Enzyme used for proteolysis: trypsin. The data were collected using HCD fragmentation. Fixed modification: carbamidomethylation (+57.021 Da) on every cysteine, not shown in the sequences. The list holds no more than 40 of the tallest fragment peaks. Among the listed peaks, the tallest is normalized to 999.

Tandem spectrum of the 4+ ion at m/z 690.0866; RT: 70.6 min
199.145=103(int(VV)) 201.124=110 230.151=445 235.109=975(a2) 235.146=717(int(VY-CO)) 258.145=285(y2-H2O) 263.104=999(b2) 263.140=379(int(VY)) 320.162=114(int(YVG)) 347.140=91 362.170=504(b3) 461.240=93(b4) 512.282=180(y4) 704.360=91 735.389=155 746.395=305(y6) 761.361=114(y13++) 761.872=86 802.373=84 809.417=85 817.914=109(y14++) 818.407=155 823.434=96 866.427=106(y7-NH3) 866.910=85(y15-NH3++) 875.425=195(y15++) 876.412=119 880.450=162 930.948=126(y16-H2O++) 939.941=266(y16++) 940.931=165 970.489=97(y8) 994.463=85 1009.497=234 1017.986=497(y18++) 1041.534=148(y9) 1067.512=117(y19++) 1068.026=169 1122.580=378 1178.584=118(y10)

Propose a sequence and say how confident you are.
DFVVYVGVEDLDDLHASHPHHVEK (0.99)

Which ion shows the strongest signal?
The peak at m/z 263.104 is the ion b2, which here means the first 2 residues (DF), charge 1+.

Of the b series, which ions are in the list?
b2, b3 and b4.